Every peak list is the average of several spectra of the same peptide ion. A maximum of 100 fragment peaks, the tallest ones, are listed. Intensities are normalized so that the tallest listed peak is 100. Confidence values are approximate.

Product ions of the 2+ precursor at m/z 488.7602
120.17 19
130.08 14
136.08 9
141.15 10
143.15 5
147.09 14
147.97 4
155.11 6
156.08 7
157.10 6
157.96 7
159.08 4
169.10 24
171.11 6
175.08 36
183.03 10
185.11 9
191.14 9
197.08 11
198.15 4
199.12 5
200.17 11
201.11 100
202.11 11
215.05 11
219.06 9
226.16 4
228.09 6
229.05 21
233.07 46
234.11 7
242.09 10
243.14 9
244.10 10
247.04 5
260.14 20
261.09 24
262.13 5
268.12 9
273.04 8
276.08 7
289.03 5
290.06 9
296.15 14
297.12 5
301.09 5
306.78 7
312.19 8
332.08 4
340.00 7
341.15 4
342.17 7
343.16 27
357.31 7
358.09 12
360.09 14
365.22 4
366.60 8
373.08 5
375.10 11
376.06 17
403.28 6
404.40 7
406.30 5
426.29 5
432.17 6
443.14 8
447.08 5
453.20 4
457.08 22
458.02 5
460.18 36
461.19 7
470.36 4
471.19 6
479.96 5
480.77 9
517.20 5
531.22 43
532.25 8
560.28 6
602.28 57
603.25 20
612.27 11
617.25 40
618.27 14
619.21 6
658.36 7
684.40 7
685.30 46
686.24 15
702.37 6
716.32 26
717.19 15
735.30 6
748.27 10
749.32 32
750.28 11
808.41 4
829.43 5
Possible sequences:
- M(+15.99)LVGGAGDLK (near certain)
Monoisotopic mass: 975.5059 Da; Order not shown by the fragments: G5-A6
Interpreted peaks:
- y1, 147.09
- a2, 233.07
- y2-18, 242.09
- y2, 260.14
- b2, 261.09
- a3, 332.08
- b3-18, 342.17
- y3-17, 358.09
- b3, 360.09
- y3, 375.10
- y4, 432.17
- a6, 517.20
- y6, 560.28
- b7, 602.28
- b7 13C, 603.25
- y7, 617.25
- y7 13C, 618.27
- y8, 716.32
- y9, 829.43

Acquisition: The sample material stems from Zea mays. Ion dissociation was performed by HCD. The fragment scans are low resolution (about ±0.5 m/z).